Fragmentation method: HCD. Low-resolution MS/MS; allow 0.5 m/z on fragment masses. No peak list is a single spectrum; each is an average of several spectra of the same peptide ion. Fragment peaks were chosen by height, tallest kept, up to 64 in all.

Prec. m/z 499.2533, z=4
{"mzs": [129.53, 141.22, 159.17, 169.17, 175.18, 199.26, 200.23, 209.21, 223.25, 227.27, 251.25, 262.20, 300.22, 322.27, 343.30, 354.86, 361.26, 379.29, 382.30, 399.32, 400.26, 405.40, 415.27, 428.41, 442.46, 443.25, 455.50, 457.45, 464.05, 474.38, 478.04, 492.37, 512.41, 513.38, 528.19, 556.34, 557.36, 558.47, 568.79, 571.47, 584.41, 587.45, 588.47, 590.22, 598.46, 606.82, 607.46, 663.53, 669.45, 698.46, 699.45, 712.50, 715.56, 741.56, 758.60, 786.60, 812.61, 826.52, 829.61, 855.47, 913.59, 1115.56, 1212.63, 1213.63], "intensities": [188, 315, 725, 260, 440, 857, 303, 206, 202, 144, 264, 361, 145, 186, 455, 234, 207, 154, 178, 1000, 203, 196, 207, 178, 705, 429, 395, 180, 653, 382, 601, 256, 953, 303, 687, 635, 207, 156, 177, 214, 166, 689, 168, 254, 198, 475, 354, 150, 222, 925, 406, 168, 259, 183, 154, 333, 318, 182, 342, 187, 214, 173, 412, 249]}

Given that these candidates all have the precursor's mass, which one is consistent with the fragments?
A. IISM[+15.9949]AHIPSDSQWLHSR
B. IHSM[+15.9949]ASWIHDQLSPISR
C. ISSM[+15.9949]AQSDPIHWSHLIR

Best fit: A

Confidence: 0.99
Ion assignments:
mz,ion
175.18,y1
262.20,y2
399.32,y3
512.41,y4
698.46,y5
826.52,y6
913.59,y7
457.45,y7++
1115.56,y9
1212.63,y10
606.82,y10++
663.53,y11++
590.22,y15+++
227.27,b2
669.45,b6
382.30,y3-NH3
758.60,y13-H2O++
209.21,b2-H2O
199.26,a2
159.17,Imm-W
400.26,y3 M+1
513.38,y4 M+1
699.45,y5 M+1
1213.63,y10 M+1